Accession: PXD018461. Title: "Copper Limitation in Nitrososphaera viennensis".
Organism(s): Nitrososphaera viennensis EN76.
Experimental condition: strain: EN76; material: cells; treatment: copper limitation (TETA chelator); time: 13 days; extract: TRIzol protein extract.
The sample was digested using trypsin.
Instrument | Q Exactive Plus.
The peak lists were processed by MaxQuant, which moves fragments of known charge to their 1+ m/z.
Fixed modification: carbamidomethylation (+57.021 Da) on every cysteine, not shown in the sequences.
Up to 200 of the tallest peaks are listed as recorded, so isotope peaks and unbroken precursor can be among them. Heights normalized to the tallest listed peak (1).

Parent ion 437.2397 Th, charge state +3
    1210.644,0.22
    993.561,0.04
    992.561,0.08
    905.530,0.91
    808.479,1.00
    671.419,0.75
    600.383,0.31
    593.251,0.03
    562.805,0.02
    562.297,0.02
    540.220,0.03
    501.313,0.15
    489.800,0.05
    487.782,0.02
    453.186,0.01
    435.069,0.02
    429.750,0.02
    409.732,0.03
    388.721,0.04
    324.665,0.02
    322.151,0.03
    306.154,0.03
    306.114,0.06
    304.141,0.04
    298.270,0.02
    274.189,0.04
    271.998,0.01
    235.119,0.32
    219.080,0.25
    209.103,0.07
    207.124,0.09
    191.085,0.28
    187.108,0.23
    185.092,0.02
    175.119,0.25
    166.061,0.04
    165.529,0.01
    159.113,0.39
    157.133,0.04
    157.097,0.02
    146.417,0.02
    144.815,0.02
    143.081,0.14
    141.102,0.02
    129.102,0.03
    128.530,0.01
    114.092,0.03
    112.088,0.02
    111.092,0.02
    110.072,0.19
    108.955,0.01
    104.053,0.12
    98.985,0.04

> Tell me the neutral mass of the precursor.
1308.697 Da, found by subtracting 1.00728 from the m/z and multiplying the difference by 3.

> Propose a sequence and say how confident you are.
VSMSPHAVNIVR
Certainty: 99%

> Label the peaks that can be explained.
ion	m/z
Imm-M	104.053
Imm-H	110.072
Imm-R-NH3	112.088
int(SP-CO)	157.097
a2	159.113
y1	175.119
int(SP)	185.092
b2	187.108
int(SM-CO)	191.085
int(PH-CO)	207.124
int(HA)	209.103
int(SM)	219.080
int(PH)	235.119
y2	274.189
int(SPH-H2O)	304.141
int(SMS)	306.114
int(PHA)	306.154
int(SPH)	322.151
y9-H2O^2	487.782
y4	501.313
y5	600.383
y6	671.419
y7	808.479
y8	905.530
y9	992.561
y9 13C	993.561
y11	1210.644